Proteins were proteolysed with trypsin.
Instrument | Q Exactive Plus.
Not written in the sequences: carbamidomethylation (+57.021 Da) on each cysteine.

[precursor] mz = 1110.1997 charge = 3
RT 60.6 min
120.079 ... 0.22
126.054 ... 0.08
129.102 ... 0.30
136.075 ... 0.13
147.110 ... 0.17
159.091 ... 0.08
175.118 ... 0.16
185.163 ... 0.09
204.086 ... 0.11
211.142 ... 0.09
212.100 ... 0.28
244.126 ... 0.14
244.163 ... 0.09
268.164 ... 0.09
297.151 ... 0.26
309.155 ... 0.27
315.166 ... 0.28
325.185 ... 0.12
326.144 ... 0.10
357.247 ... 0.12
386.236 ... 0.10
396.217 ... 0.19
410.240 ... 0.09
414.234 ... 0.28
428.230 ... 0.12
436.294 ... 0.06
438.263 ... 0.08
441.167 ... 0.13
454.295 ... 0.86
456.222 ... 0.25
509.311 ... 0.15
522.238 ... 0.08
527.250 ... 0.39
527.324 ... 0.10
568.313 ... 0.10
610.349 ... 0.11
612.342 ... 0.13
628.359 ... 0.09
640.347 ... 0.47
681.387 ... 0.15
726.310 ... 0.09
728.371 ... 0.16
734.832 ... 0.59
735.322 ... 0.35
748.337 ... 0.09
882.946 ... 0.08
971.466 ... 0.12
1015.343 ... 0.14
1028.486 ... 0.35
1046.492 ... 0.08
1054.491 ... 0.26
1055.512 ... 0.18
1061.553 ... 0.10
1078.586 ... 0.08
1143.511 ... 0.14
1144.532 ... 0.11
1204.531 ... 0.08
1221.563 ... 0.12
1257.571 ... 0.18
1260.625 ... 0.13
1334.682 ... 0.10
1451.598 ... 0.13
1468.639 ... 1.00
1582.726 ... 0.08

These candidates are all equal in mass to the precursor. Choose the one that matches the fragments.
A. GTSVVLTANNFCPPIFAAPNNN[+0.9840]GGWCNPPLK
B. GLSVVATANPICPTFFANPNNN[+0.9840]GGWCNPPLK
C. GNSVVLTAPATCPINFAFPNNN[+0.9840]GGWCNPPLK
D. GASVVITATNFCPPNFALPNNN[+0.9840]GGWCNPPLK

Answer D: GASVVITATNFCPPNFALPNNN[+0.9840]GGWCNPPLK. The matched b and y ions number 10 for A, 13 for B, 10 for C and 16 for D.

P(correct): 0.98
Marked peaks: 120.079 immonium F | 129.102 y1-H2O | 147.110 y1 | 159.091 immonium W | 211.142 int. LP | 212.100 int. PN | 297.151 b4-H2O | 309.155 int. PPN | 315.166 b4 | 325.185 int. LPN | 326.144 int. PNN | 357.247 y3 | 386.236 a5 | 396.217 b5-H2O | 414.234 b5 | 441.167 int. PNNN[+0.9840] | 454.295 y4 | 456.222 int. PPNF | 509.311 b6-H2O | 527.324 b6 | 610.349 b7-H2O | 628.359 b7 | 681.387 b8-H2O | 726.310 y13-NH3^2 | 728.371 y6 | 734.832 y13^2 | 971.466 y8 | 1028.486 y9 | 1054.491 y19^2 | 1061.553 b11 | 1143.511 y10 | 1204.531 b12-NH3 | 1221.563 b12 | 1257.571 y11 | 1451.598 y13-NH3 | 1468.639 y13